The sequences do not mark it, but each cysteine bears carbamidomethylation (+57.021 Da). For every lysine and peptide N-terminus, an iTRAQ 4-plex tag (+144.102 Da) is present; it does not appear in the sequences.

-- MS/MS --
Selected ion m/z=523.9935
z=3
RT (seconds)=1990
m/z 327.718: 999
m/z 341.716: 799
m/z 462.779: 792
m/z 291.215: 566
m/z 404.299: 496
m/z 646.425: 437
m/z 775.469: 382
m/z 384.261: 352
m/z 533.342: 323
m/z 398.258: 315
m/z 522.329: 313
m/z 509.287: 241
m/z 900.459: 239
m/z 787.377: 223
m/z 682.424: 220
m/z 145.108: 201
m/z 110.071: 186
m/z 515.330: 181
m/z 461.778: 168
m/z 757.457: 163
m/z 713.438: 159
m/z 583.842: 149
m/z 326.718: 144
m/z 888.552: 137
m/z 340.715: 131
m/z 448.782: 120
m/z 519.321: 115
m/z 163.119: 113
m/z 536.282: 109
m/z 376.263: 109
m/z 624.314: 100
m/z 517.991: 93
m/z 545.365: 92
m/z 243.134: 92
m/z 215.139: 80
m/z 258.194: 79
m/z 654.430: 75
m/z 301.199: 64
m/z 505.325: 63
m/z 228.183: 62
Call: KQHLEIELK (prob. 99%)
PTMs: only the fixed ones
Theoretical neutral mass: 1568.9615 Da
Precursor error: -1.8 ppm
Share of listed intensity explained: 61%
Bond coverage: 7 of 8
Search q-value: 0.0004
Organism: Homo sapiens
Precursor neutral mass: 1568.959 Da
Marked peaks:
| m/z | ion |
|---|---|
| 110.071 | imm. H |
| 145.108 | whole tag |
| 215.139 | int(LE-28) |
| 243.134 | int(LE) |
| 291.215 | y1 |
| 341.716 | b3^2 |
| 398.258 | b4^2 |
| 404.299 | y2 |
| 462.779 | b5^2 |
| 515.330 | y3-18 |
| 517.991 | precursor-18^3 |
| 519.321 | b6^2 |
| 533.342 | y3 |
| 545.365 | b2 |
| 583.842 | b7^2 |
| 646.425 | y4 |
| 654.430 | a3 |
| 682.424 | b3 |
| 757.457 | y5-18 |
| 775.469 | y5 |
| 888.552 | y6 |

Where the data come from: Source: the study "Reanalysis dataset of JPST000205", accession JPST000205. The sample was sourced from Homo sapiens. Sample conditions: strain: HCT116; material: cells; health: colorectal cancer; itraq mix: metastatic clone (116, 117) vs non-metastatic parent clone (114, 115). Proteins were digested with trypsin. What were the spectra measured on? LTQ Orbitrap Velos.